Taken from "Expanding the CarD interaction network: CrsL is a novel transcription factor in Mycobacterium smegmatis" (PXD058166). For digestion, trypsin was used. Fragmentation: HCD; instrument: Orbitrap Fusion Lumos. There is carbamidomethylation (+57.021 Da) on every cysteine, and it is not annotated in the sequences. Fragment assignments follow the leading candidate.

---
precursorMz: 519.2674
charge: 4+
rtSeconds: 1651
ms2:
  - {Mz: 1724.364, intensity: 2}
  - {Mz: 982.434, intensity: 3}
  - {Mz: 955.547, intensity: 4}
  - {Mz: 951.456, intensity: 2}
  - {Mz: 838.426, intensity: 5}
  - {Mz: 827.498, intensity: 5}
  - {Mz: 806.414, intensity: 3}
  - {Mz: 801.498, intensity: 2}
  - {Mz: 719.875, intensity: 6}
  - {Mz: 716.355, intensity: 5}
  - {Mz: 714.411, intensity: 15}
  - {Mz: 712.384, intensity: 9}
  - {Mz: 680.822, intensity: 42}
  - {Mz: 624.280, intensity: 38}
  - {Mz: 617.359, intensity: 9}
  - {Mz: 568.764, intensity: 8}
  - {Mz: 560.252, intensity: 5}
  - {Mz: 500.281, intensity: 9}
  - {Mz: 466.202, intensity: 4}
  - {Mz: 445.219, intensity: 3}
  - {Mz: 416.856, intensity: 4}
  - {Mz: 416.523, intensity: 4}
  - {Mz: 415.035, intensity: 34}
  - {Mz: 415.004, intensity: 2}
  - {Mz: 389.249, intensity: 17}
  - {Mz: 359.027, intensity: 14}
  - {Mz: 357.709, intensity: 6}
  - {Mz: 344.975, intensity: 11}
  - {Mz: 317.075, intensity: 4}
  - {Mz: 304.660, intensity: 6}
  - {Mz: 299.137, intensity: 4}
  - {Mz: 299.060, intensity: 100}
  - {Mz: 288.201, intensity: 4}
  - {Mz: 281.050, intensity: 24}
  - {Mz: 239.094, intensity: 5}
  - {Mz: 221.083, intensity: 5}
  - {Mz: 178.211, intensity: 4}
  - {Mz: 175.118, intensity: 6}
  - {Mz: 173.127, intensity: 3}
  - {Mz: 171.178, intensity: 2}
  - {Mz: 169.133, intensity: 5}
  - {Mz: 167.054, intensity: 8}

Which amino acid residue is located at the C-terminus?
Arginine [R].

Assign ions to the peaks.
[(680.822, "b13++"), (624.280, "b12++"), (389.249, "y3"), (714.411, "y6"), (617.359, "y5"), (500.281, "y4-H2O"), (175.118, "y1"), (357.709, "y6++"), (719.875, "y12++"), (560.252, "b11++"), (827.498, "y7"), (416.856, "b12+++ isotope"), (416.523, "b12+++"), (466.202, "b5"), (288.201, "y2"), (955.547, "y8"), (982.434, "b10")]

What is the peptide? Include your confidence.
AAGHEAVCVSHQLPVETLR
Confidence in the match: 0.99